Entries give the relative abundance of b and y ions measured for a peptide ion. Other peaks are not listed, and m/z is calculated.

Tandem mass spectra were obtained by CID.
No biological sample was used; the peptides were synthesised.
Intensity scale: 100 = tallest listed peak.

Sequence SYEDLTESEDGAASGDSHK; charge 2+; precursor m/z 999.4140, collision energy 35
955.898;100.0 <y18(2+)>
829.380;61.5 <y9>
1160.481;56.4 <y12>
944.407;41.0 <y10>
701.321;35.9 <y7>
1390.572;35.9 <y14>
630.284;28.2 <y6>
1289.524;28.2 <y13>
809.845;25.6 <y16(2+)>
543.252;23.1 <y5>
1169.448;20.5 <b10>
752.332;17.9 <y15(2+)>
608.256;15.4 <b5>
1073.449;15.4 <y11>
874.366;12.8 <y17(2+)>
926.361;10.3 <b18(2+)>
495.172;7.7 <b4>
580.744;7.7 <y12(2+)>
772.358;7.7 <y8>
838.346;7.7 <b7>
1368.544;7.7 <b13>
1503.656;7.7 <y15>
371.204;5.1 <y3>
380.145;5.1 <b3>
486.231;5.1 <y4>
645.266;5.1 <y13(2+)>
709.304;5.1 <b6>
925.379;5.1 <b8>
1054.421;5.1 <b9>
1627.624;5.1 <b16>
284.172;2.6 <y2>
537.228;2.6 <y11(2+)>
695.789;2.6 <y14(2+)>
1297.507;2.6 <b12>

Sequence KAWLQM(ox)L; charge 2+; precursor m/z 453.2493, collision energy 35
387.702;100.0 <b6(2+)>
627.361;95.5 <b5>
279.137;93.2 <y2>
499.303;76.1 <b4>
407.196;60.2 <y3>
774.397;59.1 <b6>
520.280;48.9 <y4>
386.219;44.3 <b3>
706.359;28.4 <y5>
200.139;12.5 <b2>
314.184;4.5 <b5(2+)>
132.102;3.4 <y1>
777.396;3.4 <y6>

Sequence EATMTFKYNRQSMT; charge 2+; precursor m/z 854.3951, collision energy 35
899.404;100.0 <y7>
794.866;97.8 <b13(2+)>
789.874;82.2 <y13(2+)>
1027.499;62.2 <y8>
754.355;48.9 <y12(2+)>
736.341;44.4 <y6>
638.311;42.2 <y10(2+)>
1174.567;42.2 <y9>
703.831;40.0 <y11(2+)>
622.298;28.9 <y5>
1275.615;28.9 <y10>
685.830;15.6 <b11(2+)>
514.253;13.3 <y8(2+)>
729.346;13.3 <b12(2+)>
809.386;13.3 <b7>
972.450;13.3 <b8>
1242.594;13.3 <b10>
587.787;8.9 <y9(2+)>
681.291;8.9 <b6>
1086.492;8.9 <b9>
302.135;6.7 <b3>
534.223;6.7 <b5>
433.175;4.4 <b4>
486.728;4.4 <b8(2+)>
621.800;4.4 <b10(2+)>
1370.652;4.4 <b11>
1406.656;4.4 <y11>
450.206;2.2 <y7(2+)>